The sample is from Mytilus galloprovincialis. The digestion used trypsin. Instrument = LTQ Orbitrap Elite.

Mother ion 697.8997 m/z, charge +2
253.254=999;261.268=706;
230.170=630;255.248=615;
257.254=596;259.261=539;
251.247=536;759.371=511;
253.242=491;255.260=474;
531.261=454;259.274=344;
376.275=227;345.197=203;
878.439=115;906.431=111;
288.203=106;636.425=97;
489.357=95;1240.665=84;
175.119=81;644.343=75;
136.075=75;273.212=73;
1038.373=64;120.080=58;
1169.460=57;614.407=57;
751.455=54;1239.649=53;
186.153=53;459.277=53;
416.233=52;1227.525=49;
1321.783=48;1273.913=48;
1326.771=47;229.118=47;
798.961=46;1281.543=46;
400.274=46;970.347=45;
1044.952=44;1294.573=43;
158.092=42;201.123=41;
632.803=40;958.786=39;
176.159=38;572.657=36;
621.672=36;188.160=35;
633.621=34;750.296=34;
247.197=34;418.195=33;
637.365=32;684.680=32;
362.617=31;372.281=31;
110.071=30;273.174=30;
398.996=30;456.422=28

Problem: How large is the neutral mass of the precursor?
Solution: 1393.785 Da, from (m/z − 1.00728) × 2.

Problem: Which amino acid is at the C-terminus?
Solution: Lysine [K].

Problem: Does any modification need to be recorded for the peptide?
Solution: Yes, the following: a TMT 6/10/11-plex tag on the N-terminus and a TMT 6/10/11-plex tag on K8.

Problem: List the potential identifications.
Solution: [TMT6plex]-DADLDFLK[TMT6plex] (confidence 0.99)

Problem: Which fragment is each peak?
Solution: 376.275 -> y1 +K[TMT6plex], 489.357 -> y2 +L, 636.425 -> y3 +F, 751.455 -> y4 +D, 345.197 -> b1 +[TMT6plex]-D, 416.233 -> b2 +A, 531.261 -> b3 +D, 644.343 -> b4 +L, 759.371 -> b5 +D, 906.431 -> b6 +F, 878.439 -> a6, 120.080 -> Imm-F, 230.170 -> intact tag

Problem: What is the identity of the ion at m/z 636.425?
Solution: The ion y3 accounts for m/z 636.425: the last 3 residues (FLK), charge 1+.

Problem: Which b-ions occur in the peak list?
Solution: b1, b2, b3, b4, b5 and b6.

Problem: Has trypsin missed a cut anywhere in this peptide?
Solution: No missed cleavages.